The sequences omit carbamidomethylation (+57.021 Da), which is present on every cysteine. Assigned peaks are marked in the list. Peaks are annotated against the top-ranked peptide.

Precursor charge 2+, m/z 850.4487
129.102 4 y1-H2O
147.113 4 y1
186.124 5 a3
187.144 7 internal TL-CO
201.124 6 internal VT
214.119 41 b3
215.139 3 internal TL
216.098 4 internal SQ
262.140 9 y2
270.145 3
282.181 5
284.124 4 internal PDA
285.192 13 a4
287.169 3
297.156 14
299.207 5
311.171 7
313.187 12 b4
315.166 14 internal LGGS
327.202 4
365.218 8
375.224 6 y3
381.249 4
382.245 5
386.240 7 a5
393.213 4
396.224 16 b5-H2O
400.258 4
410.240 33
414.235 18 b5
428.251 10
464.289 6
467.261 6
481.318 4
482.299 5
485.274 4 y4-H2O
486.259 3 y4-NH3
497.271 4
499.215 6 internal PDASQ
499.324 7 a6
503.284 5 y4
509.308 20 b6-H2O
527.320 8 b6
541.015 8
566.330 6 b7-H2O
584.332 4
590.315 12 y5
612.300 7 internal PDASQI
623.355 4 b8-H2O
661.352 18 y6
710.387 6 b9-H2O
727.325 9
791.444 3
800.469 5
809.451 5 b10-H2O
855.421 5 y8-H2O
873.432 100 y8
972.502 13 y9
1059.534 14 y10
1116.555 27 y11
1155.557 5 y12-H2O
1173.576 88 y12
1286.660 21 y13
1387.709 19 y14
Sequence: GGVVTLGGSVPDASQIDK
ID confidence: 99%
Other candidates: n/a
Molecular formula: C72H122N20O27
Calculated mass: 1698.8788 Da
Mass error: +2.4 ppm
Explained intensity: 78%
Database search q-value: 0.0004
Observed mass: 1698.883 Da

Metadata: Species listed for the study: Homo sapiens and Burkholderia thailandensis. The study applies BONCAT labelling (azidonorleucine incorporated through an engineered methionyl-tRNA synthetase, then biotin click chemistry and streptavidin enrichment) to Burkholderia thailandensis. It profiles the bacterial proteome during infection of A549 human lung epithelial cells and compares it with bacterial monoculture in LB. Input lysates and enriched eluates were analysed, with three biological replicates per condition for the quantitative comparison. Sample details: extract: total lysate (input); fraction: gel band 10. Enzyme: trypsin. Instrument for these spectra: Q Exactive.